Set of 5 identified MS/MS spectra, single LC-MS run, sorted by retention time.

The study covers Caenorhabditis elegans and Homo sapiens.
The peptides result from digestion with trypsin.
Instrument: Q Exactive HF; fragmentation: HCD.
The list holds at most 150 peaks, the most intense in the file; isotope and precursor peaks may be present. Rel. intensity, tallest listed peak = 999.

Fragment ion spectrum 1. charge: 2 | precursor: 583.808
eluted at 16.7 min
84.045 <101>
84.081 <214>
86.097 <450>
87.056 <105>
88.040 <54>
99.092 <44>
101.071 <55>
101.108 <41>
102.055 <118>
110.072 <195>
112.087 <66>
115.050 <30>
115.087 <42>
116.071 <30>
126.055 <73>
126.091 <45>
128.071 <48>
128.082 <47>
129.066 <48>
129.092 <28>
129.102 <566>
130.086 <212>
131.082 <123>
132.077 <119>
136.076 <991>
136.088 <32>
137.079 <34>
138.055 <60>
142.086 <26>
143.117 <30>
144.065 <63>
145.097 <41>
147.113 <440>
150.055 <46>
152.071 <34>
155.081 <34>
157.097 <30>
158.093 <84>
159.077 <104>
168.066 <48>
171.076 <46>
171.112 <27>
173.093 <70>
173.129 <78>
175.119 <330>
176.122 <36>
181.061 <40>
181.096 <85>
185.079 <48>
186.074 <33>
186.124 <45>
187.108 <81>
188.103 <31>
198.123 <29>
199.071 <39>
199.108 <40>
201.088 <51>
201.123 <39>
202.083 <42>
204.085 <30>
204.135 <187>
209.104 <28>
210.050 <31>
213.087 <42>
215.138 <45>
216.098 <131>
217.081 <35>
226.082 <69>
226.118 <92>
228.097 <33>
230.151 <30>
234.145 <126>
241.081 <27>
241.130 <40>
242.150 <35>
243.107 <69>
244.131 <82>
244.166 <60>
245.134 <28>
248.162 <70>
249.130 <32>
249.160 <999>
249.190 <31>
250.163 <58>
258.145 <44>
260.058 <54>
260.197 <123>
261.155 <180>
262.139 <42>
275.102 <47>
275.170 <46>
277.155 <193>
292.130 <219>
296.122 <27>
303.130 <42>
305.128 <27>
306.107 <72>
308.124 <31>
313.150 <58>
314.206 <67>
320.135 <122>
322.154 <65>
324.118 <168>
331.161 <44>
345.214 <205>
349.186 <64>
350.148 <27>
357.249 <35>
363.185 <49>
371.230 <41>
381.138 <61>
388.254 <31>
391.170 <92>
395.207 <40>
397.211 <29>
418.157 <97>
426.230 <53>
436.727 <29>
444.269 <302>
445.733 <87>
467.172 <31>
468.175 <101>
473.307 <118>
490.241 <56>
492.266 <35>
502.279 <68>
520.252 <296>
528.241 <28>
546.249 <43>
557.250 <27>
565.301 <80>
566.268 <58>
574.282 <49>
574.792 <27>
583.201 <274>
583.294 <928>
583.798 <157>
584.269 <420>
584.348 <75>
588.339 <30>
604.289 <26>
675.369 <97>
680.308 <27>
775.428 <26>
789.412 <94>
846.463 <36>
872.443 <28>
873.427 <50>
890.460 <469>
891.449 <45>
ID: YITNSDKPTK
Confidence: confident, 99%
Modifications: none | Bonds covered: 9 of 9 | From protein: Transthyretin-like family protein (ttr-32, Q95Y92) | Protein positions: 106-115 | Precursor neutral mass: 1165.601 Da
Annotated peaks:
- 84.081: immonium K-NH3
- 86.097: immonium L/I
- 87.056: immonium N
- 88.040: immonium D
- 101.108: immonium K
- 129.102: y1-H2O
- 130.086: y1-NH3
- 136.076: immonium Y
- 137.079: immonium Y isotope
- 147.113: y1
- 230.151: y2-H2O
- 248.162: y2
- 249.160: a2
- 250.163: a2 isotope
- 277.155: b2
- 303.130: int(TNS)
- 313.150: int(SDK-H2O)
- 331.161: int(SDK)
- 345.214: y3
- 395.207: y7^2+
- 418.157: int(TNSD)
- 436.727: y8-H2O^2+
- 445.733: y8^2+
- 473.307: y4
- 502.279: y9^2+
- 588.339: y5
- 675.369: y6
- 789.412: y7
- 872.443: y8-H2O
- 873.427: y8-NH3
- 890.460: y8

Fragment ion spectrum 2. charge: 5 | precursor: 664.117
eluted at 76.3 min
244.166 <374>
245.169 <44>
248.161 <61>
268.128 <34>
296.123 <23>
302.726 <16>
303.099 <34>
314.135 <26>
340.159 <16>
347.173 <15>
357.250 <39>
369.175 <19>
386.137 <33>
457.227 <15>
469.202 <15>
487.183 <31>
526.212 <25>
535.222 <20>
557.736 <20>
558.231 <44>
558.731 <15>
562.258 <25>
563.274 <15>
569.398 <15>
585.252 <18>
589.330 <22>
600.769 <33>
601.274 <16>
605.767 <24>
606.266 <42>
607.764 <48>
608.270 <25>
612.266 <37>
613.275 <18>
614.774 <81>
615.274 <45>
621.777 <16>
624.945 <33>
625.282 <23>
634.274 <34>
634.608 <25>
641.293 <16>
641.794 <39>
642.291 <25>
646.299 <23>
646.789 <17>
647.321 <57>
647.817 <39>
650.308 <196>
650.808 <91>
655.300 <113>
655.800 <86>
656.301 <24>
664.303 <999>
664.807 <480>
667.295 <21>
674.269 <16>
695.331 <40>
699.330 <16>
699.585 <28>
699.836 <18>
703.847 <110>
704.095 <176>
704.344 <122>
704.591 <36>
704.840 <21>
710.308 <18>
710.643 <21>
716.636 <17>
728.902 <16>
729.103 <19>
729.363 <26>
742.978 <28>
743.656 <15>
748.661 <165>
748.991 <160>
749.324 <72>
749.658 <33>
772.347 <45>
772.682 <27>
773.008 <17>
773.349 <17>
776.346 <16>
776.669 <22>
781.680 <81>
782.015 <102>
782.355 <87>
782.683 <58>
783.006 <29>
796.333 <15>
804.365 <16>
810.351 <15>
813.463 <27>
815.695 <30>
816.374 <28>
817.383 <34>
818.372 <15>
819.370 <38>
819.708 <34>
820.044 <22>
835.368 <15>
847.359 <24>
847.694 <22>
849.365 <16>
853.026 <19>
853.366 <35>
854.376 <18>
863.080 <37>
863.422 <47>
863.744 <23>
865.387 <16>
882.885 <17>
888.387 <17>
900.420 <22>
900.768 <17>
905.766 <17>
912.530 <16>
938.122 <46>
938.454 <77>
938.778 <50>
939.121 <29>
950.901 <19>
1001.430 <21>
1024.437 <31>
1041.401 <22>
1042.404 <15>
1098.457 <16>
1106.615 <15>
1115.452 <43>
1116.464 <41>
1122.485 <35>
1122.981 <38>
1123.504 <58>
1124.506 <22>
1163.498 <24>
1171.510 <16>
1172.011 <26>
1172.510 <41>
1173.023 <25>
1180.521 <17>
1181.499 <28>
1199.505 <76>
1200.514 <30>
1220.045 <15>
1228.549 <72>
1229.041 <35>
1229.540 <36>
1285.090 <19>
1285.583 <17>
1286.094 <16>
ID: [+42.0106]-METTPQNEHNEHQQQQHAGHVEDVLLPK
Confidence: fairly confident, 90%
Modifications: acetylation on the N-terminus | Bonds covered: 11 of 27 | From protein: GB1/RHD3-type G domain-containing protein (atln-1, Q9BMU4) | Protein positions: 1-28 | Precursor neutral mass: 3315.549 Da
Annotated peaks:
- 244.166: y2
- 245.169: y2 isotope
- 303.099: b2
- 357.250: y3
- 386.137: b3-H2O
- 487.183: b4-H2O
- 569.398: y5
- 589.330: y11^2+
- 813.463: y7
- 835.368: b21^3+
- 863.080: y22^3+
- 905.766: y23^3+
- 912.530: y8
- 938.122: y24^3+
- 938.454: y24^3+ isotope
- 1106.615: y10
- 1285.090: y22-H2O^2+
- 1285.583: y22-H2O^2+ isotope
- 1286.094: y22-H2O^2+ 2nd isotope

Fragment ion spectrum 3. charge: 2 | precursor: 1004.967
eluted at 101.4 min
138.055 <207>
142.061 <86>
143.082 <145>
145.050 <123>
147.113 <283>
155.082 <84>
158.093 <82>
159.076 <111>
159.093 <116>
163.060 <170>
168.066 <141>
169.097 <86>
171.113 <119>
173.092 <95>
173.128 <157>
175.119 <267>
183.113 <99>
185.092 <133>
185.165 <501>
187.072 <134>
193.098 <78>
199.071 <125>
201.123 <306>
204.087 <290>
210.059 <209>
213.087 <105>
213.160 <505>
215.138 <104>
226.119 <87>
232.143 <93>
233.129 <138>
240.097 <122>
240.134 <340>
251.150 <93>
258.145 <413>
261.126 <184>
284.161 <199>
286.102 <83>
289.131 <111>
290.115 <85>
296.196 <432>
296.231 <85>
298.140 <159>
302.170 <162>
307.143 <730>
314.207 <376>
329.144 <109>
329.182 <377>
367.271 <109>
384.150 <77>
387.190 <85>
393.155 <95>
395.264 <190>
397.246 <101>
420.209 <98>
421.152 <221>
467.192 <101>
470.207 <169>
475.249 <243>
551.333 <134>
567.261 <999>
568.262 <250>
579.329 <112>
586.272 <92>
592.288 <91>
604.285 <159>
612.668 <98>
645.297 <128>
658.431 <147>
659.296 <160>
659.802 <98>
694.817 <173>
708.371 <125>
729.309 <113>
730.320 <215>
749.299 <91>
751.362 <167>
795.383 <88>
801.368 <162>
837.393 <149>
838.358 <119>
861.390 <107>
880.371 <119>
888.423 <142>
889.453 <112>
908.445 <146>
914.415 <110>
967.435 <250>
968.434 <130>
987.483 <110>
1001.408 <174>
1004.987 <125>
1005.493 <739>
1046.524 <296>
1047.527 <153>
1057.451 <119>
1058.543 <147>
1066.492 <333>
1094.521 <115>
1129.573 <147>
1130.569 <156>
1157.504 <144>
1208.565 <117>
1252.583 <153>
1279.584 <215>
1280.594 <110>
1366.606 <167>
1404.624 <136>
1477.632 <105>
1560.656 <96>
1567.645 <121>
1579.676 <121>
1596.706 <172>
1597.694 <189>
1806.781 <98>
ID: GSLAIHEEAWNAYPYC[+57.0215]K
Confidence: confident, 99%
Modifications: carbamidomethylation on C16 | Bonds covered: 13 of 16 | From protein: Phosphatidylinositol transfer protein N-terminal domain-containing protein (CELE_Y54F10AR.1, Q965T2) | Protein positions: 84-100 | Precursor neutral mass: 2007.919 Da
Annotated peaks:
- 147.113: y1
- 159.093: immonium W
- 240.134: b3-H2O
- 258.145: b3
- 289.131: y2-H2O
- 290.115: y2-NH3
- 307.143: y2
- 329.182: b4
- 421.152: int(PYC[+57.0215])
- 467.192: int(HEEA)
- 470.207: y3
- 551.333: a6
- 567.261: y4
- 568.262: y4 isotope
- 579.329: b6
- 708.371: b7
- 730.320: y5
- 801.368: y6
- 908.445: b9
- 967.435: y16-H2O^2+
- 1094.521: b10
- 1208.565: b11
- 1279.584: b12
- 1280.594: b12 isotope
- 1567.645: y12

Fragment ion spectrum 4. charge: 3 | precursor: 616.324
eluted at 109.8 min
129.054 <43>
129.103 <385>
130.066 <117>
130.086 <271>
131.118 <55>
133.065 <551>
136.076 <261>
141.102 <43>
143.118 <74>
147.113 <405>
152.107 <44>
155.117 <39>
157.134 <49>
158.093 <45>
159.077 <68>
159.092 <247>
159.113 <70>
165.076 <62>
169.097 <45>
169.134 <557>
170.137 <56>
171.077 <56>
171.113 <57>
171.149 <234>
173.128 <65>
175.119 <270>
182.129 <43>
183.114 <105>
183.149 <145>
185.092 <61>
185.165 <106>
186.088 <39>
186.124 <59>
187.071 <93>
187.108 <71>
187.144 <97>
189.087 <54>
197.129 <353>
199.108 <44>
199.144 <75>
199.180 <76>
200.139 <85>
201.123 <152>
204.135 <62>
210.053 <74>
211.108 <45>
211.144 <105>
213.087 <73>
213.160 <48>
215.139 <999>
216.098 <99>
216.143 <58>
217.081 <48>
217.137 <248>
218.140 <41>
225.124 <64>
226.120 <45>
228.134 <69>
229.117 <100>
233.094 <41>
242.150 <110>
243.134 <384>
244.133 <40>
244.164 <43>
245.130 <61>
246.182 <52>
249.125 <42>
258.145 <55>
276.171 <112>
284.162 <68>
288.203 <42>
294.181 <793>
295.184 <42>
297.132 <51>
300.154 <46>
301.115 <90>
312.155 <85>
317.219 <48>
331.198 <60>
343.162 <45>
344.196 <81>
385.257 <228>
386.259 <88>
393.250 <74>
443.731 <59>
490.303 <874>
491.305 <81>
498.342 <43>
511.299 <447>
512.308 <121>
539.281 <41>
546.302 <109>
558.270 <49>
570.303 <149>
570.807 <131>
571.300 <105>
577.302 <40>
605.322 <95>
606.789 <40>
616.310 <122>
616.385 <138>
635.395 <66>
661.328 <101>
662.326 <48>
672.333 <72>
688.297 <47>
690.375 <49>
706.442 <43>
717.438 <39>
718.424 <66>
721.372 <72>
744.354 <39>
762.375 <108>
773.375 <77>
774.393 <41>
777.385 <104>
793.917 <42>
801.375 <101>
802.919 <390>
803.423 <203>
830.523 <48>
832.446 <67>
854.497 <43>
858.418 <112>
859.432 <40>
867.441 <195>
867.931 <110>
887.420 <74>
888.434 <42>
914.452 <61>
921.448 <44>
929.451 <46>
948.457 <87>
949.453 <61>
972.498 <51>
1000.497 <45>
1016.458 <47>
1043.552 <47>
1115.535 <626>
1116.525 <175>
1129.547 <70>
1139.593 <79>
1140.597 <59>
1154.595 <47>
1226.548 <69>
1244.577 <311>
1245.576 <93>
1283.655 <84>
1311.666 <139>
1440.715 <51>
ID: LEGSERELTNIDPVFK
Confidence: confident, 99%
Modifications: none | Bonds covered: 11 of 15 | From protein: Transthyretin-like family protein (ttr-51, O62289) | Protein positions: 69-84 | Precursor neutral mass: 1845.950 Da
Annotated peaks:
- 129.103: y1-H2O
- 130.086: y1-NH3
- 147.113: y1
- 197.129: y3^2+
- 215.139: a2
- 216.143: a2 isotope
- 225.124: b2-H2O
- 243.134: b2
- 276.171: y2-H2O
- 294.181: y2
- 295.184: y2 isotope
- 300.154: b3
- 312.155: int(DPV)
- 343.162: int(NID)
- 344.196: int(PVF)
- 393.250: y3
- 490.303: y4
- 491.305: y4 isotope
- 672.333: b6
- 773.375: a7
- 793.917: y14-H2O^2+
- 801.375: b7
- 802.919: y14^2+
- 803.423: y14^2+ isotope
- 867.441: y15^2+
- 914.452: b8
- 1129.547: b10

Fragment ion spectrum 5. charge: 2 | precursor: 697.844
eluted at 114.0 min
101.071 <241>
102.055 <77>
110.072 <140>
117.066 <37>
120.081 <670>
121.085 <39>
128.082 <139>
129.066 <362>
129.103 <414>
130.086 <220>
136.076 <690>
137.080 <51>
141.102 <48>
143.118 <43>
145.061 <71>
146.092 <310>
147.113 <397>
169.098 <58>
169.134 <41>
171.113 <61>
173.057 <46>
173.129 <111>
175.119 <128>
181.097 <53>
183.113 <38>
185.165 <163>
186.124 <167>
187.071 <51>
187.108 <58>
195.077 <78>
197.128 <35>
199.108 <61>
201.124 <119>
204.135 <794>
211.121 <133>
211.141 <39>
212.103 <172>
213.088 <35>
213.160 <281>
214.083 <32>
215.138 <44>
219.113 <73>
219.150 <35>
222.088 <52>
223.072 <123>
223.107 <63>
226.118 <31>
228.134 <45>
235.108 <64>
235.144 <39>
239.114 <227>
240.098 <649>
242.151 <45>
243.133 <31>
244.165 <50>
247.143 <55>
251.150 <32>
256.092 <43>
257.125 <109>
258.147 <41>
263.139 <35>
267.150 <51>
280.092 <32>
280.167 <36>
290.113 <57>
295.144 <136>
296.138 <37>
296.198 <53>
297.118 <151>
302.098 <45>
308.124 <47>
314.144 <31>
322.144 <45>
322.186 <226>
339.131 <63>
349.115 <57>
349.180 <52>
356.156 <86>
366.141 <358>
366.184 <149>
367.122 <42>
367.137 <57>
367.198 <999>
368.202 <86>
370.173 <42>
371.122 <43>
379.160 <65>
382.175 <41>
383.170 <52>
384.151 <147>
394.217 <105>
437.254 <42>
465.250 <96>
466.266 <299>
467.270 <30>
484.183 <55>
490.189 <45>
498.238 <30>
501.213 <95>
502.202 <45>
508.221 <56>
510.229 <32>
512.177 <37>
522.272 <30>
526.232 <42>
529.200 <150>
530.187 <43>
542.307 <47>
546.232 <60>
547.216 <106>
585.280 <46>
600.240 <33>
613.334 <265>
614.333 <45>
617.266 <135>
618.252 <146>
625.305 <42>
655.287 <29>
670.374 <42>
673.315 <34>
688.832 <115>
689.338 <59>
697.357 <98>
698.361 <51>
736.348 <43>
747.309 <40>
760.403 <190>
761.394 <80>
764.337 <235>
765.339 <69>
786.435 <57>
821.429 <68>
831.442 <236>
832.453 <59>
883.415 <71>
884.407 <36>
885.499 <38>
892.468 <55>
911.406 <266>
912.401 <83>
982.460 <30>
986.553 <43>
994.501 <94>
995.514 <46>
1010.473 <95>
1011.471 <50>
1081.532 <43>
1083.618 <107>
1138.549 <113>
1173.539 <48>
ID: QQGSYAFFVYGK
Confidence: confident, 99%
Modifications: none | Bonds covered: 10 of 11 | From protein: IgGFc_binding domain-containing protein (C12D12.1, H2KYQ3) | Protein positions: 429-440 | Precursor neutral mass: 1393.673 Da
Annotated peaks:
- 101.071: a1
- 117.066: int(GS-CO)
- 120.081: immonium F
- 121.085: immonium F isotope
- 129.103: y1-H2O
- 130.086: y1-NH3
- 136.076: immonium Y
- 137.080: immonium Y isotope
- 145.061: int(GS)
- 147.113: y1
- 186.124: y2-H2O
- 187.108: y2-NH3
- 204.135: y2
- 219.113: int(AF)
- 219.150: int(FV-CO)
- 235.108: int(YA)
- 235.144: int(VY-CO)
- 239.114: b2-H2O
- 240.098: b2-NH3
- 247.143: int(FV)
- 257.125: b2
- 263.139: int(VY)
- 267.150: int(FF-CO)
- 290.113: int(GSY-H2O)
- 295.144: int(FF)
- 296.138: b3-H2O
- 297.118: b3-NH3
- 308.124: int(GSY)
- 314.144: b3
- 366.184: int(AFF)
- 367.198: y3
- 368.202: y3 isotope
- 379.160: int(GSYA)
- 382.175: int(YAF)
- 383.170: b4-H2O
- 384.151: b4-NH3
- 465.250: int(AFFV)
- 466.266: y4
- 467.270: y4 isotope
- 546.232: b5-H2O
- 547.216: b5-NH3
- 613.334: y5
- 614.333: y5 isotope
- 617.266: b6-H2O
- 618.252: b6-NH3
- 688.832: prec-H2O^2+
- 689.338: prec-H2O^2+ isotope
- 760.403: y6
- 764.337: b7-H2O
- 765.339: b7-H2O isotope
- 831.442: y7
- 911.406: b8-H2O
- 994.501: y8
- 995.514: y8 isotope
- 1010.473: b9-H2O
- 1011.471: b9-H2O isotope
- 1081.532: y9
- 1138.549: y10
- 1173.539: b10-H2O